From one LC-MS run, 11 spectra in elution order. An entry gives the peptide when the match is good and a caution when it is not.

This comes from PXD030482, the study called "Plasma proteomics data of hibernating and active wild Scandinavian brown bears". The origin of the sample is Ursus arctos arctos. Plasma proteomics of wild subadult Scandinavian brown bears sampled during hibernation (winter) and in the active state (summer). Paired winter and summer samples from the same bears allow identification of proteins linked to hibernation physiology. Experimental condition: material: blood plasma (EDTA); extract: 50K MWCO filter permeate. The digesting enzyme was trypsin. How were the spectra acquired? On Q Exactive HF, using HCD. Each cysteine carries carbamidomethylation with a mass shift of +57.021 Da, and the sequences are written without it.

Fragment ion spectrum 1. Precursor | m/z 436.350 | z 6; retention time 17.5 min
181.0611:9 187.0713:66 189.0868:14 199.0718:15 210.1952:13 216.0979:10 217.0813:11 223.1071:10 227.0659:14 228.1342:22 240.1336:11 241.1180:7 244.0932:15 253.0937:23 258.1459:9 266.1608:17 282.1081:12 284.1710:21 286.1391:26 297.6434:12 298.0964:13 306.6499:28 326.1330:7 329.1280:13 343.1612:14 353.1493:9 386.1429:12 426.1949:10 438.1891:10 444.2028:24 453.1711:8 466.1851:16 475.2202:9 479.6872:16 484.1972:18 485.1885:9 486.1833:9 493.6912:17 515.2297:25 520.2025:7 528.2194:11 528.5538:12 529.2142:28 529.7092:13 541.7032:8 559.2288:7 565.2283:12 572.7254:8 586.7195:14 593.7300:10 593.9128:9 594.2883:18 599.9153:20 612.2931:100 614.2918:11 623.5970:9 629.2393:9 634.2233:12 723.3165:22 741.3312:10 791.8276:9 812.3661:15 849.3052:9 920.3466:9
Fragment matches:
m/z 187.0713: b2
m/z 189.0868: internal-DT-28
m/z 199.0718: internal-DT-18
m/z 216.0979: internal-SQ
m/z 217.0813: internal-DT
m/z 228.1342: internal-VQ
m/z 244.0932: internal-QD
m/z 253.0937: internal-HD
m/z 258.1459: a3
m/z 266.1608: y2-18
m/z 284.1710: y2
m/z 286.1391: b3
m/z 298.0964: internal-CH
m/z 306.6499: y5^2
m/z 329.1280: internal-PAC
m/z 343.1612: internal-VQD
m/z 426.1949: y3-18
m/z 444.2028: y3
m/z 453.1711: internal-EDHA
m/z 466.1851: internal-PACH
m/z 475.2202: y8^2
m/z 528.2194: y13^3
m/z 528.5538: y13^3 13C
m/z 599.9153: y15^3
m/z 612.2931: y5
m/z 623.5970: y16^3
m/z 723.3165: y6-18
m/z 741.3312: y6
m/z 791.8276: y13^2
m/z 812.3661: y7
Best candidate: DAVQDTDASQHDHEDHAEPACHK (prob. 99%)

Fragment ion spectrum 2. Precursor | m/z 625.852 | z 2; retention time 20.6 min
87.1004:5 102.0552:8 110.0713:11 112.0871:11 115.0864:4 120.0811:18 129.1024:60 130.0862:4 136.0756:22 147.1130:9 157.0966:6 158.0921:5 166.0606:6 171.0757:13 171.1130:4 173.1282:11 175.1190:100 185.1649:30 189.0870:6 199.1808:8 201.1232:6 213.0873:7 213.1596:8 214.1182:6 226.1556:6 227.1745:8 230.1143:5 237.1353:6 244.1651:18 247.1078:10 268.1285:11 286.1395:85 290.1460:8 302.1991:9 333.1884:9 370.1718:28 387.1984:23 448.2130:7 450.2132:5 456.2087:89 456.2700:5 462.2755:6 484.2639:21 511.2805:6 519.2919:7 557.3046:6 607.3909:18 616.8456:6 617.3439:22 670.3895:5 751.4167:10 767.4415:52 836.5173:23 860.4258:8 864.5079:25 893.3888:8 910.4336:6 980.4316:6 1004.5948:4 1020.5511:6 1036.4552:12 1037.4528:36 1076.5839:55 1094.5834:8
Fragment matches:
m/z 112.0871: immonium R-17
m/z 158.0921: y1-17
m/z 175.1190: y1
m/z 214.1182: b2
m/z 290.1460: y2
m/z 370.1718: y3-17
m/z 387.1984: y3
m/z 456.2700: a4
m/z 462.2755: y8^2
m/z 484.2639: b4
m/z 519.2919: y9^2
m/z 557.3046: y5
m/z 616.8456: p-18^2
m/z 617.3439: p-17^2
m/z 670.3895: y6
m/z 751.4167: b7
m/z 767.4415: y7
m/z 864.5079: b8
m/z 1020.5511: y9-17
m/z 1076.5839: b10
Best candidate: VNNRPLGIPDR (prob. 75%)

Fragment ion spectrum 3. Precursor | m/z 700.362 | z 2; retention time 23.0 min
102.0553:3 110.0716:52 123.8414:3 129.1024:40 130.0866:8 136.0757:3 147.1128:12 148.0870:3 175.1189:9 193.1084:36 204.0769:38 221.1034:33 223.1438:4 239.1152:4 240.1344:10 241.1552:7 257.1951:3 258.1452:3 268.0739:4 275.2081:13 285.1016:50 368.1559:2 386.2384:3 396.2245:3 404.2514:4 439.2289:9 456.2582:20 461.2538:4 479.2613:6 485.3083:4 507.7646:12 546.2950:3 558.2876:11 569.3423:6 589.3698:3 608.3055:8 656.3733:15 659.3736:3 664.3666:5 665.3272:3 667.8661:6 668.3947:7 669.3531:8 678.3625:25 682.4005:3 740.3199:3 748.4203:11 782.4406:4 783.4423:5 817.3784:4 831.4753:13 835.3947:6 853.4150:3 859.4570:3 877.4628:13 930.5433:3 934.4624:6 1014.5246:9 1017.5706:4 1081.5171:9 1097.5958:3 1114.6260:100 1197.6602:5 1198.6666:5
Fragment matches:
m/z 110.0716: immonium H
m/z 136.0757: immonium Y
m/z 175.1189: y1
m/z 221.1034: b2-64
m/z 285.1016: b2
m/z 439.2289: y4-17
m/z 456.2582: y4
m/z 546.2950: internal-PSVYV
m/z 569.3423: y5
m/z 659.3736: internal-PSVYVL
m/z 667.8661: p-64^2
m/z 831.4753: y7
m/z 930.5433: y8
m/z 1017.5706: y9
m/z 1097.5958: y10-17
m/z 1114.6260: y10
m/z 1197.6602: y11-64
m/z 1198.6666: y11-64 13C
Best candidate: HM(ox)PSVYVLPPSR as its M+1 isotope (prob. 90%)

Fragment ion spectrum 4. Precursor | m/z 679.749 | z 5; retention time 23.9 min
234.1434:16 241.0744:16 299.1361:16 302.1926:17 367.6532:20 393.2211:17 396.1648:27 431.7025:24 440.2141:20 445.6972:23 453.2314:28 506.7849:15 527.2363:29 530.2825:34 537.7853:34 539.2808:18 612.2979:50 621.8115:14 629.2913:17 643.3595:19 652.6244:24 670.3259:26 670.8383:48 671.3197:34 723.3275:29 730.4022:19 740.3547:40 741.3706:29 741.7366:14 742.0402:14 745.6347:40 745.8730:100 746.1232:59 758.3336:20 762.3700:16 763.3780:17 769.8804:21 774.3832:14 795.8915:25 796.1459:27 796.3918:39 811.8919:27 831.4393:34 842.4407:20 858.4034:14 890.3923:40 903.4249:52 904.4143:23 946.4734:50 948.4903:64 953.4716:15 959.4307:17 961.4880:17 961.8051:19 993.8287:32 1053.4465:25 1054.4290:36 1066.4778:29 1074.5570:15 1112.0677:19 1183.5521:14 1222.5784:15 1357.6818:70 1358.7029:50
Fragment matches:
m/z 299.1361: internal-SNP
m/z 393.2211: y3
m/z 440.2141: internal-PDLN
m/z 453.2314: y12^3
m/z 530.2825: y4
m/z 537.7853: y9^2
m/z 539.2808: internal-PTKPD
m/z 621.8115: y11-18^2
m/z 629.2913: internal-PSSDNK
m/z 643.3595: y5
m/z 670.8383: y12-17^2
m/z 730.4022: y6
m/z 831.4393: y7
m/z 842.4407: y15^2
m/z 946.4734: y8
m/z 948.4903: y17^2
m/z 961.4880: y26^3
m/z 993.8287: y27^3
m/z 1074.5570: y9
m/z 1357.6818: y12
Best candidate: LVSNPSSDNKEPTKPDLNVPADKDTSLHAFR as its M+2 isotope (prob. 85%)

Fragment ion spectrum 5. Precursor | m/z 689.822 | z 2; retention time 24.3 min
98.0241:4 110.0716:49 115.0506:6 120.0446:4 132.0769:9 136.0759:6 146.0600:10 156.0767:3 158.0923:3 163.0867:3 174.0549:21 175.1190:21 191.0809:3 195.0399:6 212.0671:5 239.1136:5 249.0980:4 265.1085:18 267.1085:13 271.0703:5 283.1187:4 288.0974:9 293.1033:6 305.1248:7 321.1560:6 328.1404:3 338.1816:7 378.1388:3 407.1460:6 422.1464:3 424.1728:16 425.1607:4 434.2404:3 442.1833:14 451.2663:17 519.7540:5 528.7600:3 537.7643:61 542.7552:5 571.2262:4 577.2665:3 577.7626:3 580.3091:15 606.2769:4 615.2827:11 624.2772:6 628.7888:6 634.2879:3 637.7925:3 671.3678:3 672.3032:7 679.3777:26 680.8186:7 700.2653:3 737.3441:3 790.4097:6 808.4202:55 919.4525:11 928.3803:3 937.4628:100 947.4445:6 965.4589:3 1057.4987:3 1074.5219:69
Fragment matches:
m/z 110.0716: immonium H
m/z 136.0759: immonium Y
m/z 158.0923: y1-17
m/z 175.1190: y1
m/z 239.1136: internal-HE-28
m/z 249.0980: internal-HE-18
m/z 267.1085: internal-HE
m/z 288.0974: b2-17
m/z 305.1248: b2
m/z 321.1560: y2-17
m/z 328.1404: internal-W(kyn)H
m/z 338.1816: y2
m/z 424.1728: b3-18
m/z 425.1607: b3-17
m/z 434.2404: y3-17
m/z 442.1833: b3
m/z 451.2663: y3
m/z 528.7600: y8-18^2
m/z 537.7643: y8^2
m/z 571.2262: b4
m/z 580.3091: y4
m/z 679.3777: y5
m/z 680.8186: p-18^2
m/z 700.2653: b5
m/z 790.4097: y6-18
m/z 808.4202: y6
m/z 919.4525: y7-18
m/z 928.3803: b7
m/z 937.4628: y7
m/z 1057.4987: y8-17
m/z 1074.5219: y8
Best candidate: NW(kyn)HEEVELYR (prob. 90%)

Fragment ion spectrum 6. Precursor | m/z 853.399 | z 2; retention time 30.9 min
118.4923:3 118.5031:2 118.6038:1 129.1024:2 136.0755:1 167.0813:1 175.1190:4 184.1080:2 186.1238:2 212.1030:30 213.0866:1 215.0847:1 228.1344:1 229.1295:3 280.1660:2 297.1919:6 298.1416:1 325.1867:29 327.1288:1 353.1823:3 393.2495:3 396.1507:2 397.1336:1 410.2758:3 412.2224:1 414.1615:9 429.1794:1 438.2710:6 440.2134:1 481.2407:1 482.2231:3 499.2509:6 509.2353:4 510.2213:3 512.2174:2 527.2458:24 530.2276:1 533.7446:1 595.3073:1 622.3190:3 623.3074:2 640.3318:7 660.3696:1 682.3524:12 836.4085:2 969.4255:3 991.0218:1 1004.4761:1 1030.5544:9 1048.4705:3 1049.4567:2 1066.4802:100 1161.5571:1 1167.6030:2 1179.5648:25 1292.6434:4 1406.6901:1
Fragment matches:
m/z 175.1190: y1
m/z 184.1080: internal-PN-28
m/z 212.1030: internal-PN
m/z 213.0866: internal-DP
m/z 228.1344: internal-NI
m/z 325.1867: internal-PNI
m/z 327.1288: internal-DPN
m/z 396.1507: b4-18
m/z 397.1336: b4-17
m/z 414.1615: b4
m/z 438.2710: internal-PNII
m/z 440.2134: internal-DPNI
m/z 499.2509: a5
m/z 509.2353: b5-18
m/z 510.2213: b5-17
m/z 527.2458: b5
m/z 533.7446: y10^2
m/z 622.3190: b6-18
m/z 623.3074: b6-17
m/z 640.3318: b6
m/z 682.3524: y6
m/z 969.4255: y9
m/z 1048.4705: y10-18
m/z 1049.4567: y10-17
m/z 1066.4802: y10
m/z 1161.5571: y11-18
m/z 1179.5648: y11
m/z 1292.6434: y12
m/z 1406.6901: y13
Best candidate: SDPNIIPDGDFSSSVR (prob. 90%)

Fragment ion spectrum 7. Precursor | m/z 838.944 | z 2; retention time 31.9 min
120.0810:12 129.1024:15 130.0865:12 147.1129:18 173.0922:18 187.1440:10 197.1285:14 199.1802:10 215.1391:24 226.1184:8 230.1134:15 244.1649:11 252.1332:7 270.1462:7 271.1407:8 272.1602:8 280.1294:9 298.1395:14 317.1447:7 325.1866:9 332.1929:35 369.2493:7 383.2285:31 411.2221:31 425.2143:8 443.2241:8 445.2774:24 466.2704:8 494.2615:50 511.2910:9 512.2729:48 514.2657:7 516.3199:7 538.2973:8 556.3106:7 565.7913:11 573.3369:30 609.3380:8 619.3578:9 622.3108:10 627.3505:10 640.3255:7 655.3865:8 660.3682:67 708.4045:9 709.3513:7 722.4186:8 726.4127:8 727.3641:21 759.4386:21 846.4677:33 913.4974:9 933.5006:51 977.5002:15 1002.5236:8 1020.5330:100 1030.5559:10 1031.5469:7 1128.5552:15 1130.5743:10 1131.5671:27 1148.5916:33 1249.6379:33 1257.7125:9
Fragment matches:
m/z 129.1024: y1-18
m/z 130.0865: y1-17
m/z 147.1129: y1
m/z 187.1440: internal-LT-28
m/z 197.1285: internal-LT-18
m/z 215.1391: internal-LT
m/z 230.1134: internal-TQ
m/z 298.1395: b3-17
m/z 317.1447: internal-TQS
m/z 332.1929: y3
m/z 411.2221: b4-17
m/z 445.2774: y4
m/z 511.2910: b5-18
m/z 512.2729: b5-17
m/z 516.3199: y5
m/z 556.3106: y6-17
m/z 565.7913: y12-18^2
m/z 573.3369: y6
m/z 640.3255: b6-17
m/z 660.3682: y7
m/z 727.3641: b7-17
m/z 759.4386: y8
m/z 846.4677: y9
m/z 933.5006: y10
m/z 1002.5236: y11-18
m/z 1020.5330: y11
m/z 1130.5743: y12-18
m/z 1131.5671: y12-17
m/z 1148.5916: y12
m/z 1249.6379: y13
Best candidate: QSVLTQSSSVSGALGQK (prob. 75%)

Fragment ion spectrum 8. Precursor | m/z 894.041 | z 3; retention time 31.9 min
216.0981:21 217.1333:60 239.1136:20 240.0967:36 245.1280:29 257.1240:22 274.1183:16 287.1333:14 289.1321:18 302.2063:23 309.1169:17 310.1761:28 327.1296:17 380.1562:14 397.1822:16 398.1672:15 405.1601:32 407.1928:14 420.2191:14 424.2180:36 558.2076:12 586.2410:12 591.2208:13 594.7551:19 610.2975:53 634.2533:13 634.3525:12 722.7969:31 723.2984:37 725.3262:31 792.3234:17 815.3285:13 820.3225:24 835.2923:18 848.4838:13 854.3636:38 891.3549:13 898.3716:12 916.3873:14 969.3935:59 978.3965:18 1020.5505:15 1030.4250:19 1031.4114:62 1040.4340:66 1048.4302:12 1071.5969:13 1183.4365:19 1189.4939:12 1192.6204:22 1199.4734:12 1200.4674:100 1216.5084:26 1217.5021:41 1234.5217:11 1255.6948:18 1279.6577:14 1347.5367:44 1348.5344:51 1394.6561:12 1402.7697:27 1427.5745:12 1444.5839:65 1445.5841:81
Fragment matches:
m/z 216.0981: internal-QS
m/z 217.1333: internal-PF-28
m/z 239.1136: b2-18
m/z 240.0967: b2-17
m/z 245.1280: internal-PF
m/z 257.1240: b2
m/z 287.1333: internal-QSA
m/z 289.1321: internal-CK
m/z 310.1761: y2
m/z 327.1296: b3-17
m/z 397.1822: b4-18
m/z 398.1672: b4-17
m/z 405.1601: internal-PFC
m/z 407.1928: y3-17
m/z 424.2180: y3
m/z 591.2208: internal-PFCAD
m/z 610.2975: y4
m/z 722.7969: y11^2
m/z 723.2984: y11^2 13C
m/z 725.3262: y5
m/z 815.3285: b7-17
m/z 854.3636: y6
m/z 916.3873: b8-17
m/z 969.3935: y7
m/z 1030.4250: b9-18
m/z 1031.4114: b9-17
m/z 1040.4340: y8
m/z 1048.4302: b9
m/z 1183.4365: y9-17
m/z 1200.4674: y9
m/z 1216.5084: b10-18
m/z 1217.5021: b10-17
m/z 1234.5217: b10
m/z 1347.5367: y10
m/z 1348.5344: y10 13C
m/z 1427.5745: y11-17
m/z 1444.5839: y11
m/z 1445.5841: y11 13C
Best candidate: QQSACKETDWPFCADEDWNYK as its M+2 isotope (prob. 99%)

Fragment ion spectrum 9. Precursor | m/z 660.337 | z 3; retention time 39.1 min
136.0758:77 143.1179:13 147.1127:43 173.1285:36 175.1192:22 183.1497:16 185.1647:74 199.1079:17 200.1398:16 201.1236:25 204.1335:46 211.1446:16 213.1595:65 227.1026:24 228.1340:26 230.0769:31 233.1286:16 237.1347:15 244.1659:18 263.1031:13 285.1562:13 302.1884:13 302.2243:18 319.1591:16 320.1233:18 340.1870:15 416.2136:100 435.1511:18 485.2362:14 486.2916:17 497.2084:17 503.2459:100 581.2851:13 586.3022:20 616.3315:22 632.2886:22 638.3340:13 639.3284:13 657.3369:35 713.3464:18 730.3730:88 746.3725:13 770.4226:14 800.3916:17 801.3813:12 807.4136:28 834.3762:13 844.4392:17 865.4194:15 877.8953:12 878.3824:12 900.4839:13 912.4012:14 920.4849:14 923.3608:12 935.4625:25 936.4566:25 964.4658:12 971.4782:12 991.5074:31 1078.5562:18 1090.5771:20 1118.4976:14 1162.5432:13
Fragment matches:
m/z 147.1127: y1
m/z 173.1285: internal-IS-28
m/z 185.1647: a2
m/z 200.1398: internal-IN-28
m/z 201.1236: internal-IS
m/z 204.1335: y2
m/z 213.1595: b2
m/z 228.1340: internal-IN
m/z 263.1031: internal-FD
m/z 285.1562: internal-NGI
m/z 319.1591: y3
m/z 320.1233: internal-DGF
m/z 416.2136: y4
m/z 435.1511: internal-DGFD
m/z 485.2362: y5-18
m/z 503.2459: y5
m/z 616.3315: y6
m/z 713.3464: y7-17
m/z 730.3730: y7
m/z 746.3725: b7
m/z 900.4839: y9
Best candidate: VLVDGFDFANGINISPDGK as its M+1 isotope (prob. 98%)

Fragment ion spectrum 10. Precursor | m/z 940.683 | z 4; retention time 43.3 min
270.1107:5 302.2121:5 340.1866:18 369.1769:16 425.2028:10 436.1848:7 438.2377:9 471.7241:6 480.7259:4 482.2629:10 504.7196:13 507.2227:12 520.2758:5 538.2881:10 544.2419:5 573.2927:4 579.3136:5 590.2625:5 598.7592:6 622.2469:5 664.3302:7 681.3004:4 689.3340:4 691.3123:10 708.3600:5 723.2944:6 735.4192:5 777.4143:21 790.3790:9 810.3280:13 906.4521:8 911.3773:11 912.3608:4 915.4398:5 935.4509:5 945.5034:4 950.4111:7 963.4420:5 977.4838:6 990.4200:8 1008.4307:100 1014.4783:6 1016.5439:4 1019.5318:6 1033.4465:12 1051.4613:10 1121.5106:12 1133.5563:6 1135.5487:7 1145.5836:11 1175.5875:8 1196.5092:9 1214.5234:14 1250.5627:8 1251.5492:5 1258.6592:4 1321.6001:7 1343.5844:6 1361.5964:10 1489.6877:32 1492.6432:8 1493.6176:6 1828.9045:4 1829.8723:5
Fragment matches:
m/z 340.1866: internal-PEL
m/z 369.1769: internal-PAAE
m/z 425.2028: internal-PTPE
m/z 436.1848: y3
m/z 438.2377: internal-PAAPT
m/z 482.2629: internal-PAAEL
m/z 504.7196: y9^2
m/z 507.2227: y4
m/z 538.2881: internal-PTPEL
m/z 544.2419: b5
m/z 579.3136: internal-PELPAA
m/z 590.2625: internal-PMDVF
m/z 622.2469: y5
m/z 689.3340: internal-PMDVFV
m/z 691.3123: b6
m/z 723.2944: y6
m/z 790.3790: b7
m/z 810.3280: y7
m/z 911.3773: y8
m/z 950.4111: b8
m/z 990.4200: y9-18
m/z 1008.4307: y9
m/z 1033.4465: b9-18
m/z 1051.4613: b9
m/z 1121.5106: y10
m/z 1133.5563: y22^2
m/z 1196.5092: b10-18
m/z 1214.5234: b10
m/z 1250.5627: y11
m/z 1321.6001: y12
m/z 1343.5844: b11-18
m/z 1361.5964: b11
m/z 1489.6877: y14
m/z 1492.6432: b12
Best candidate: TPMDVFVCTYFMPAAPTPELPAAELPTSTDACEK as its M+2 isotope (prob. 99%)

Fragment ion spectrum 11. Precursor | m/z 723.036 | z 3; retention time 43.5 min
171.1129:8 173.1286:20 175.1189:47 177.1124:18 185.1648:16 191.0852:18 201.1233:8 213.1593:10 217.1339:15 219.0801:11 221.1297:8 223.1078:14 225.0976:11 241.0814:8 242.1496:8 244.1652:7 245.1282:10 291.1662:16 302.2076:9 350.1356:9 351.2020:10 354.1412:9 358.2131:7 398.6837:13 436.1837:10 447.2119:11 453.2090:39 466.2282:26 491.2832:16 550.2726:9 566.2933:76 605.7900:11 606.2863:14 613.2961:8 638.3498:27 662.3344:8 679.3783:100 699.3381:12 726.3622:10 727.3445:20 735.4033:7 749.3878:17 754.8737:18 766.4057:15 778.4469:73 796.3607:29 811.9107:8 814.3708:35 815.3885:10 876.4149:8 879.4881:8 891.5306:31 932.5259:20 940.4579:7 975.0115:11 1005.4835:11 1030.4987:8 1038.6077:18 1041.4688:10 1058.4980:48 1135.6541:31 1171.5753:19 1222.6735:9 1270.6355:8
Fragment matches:
m/z 175.1189: y1
m/z 185.1648: internal-LV-28
m/z 191.0852: a2
m/z 213.1593: internal-LV
m/z 217.1339: internal-PF-28
m/z 219.0801: b2
m/z 245.1282: internal-PF
m/z 351.2020: internal-PPGV
m/z 358.2131: internal-PFL
m/z 436.1837: y3-17
m/z 453.2090: y3
m/z 466.2282: internal-PPGVD
m/z 566.2933: y4
m/z 613.2961: internal-PPGVDF
m/z 679.3783: y5
m/z 778.4469: y6
m/z 891.5306: y7
m/z 975.0115: y17^2
m/z 1038.6077: y8
m/z 1135.6541: y9
m/z 1222.6735: y10
Best candidate: SMPPGVDFNSPFLVIIYDR (prob. 99%)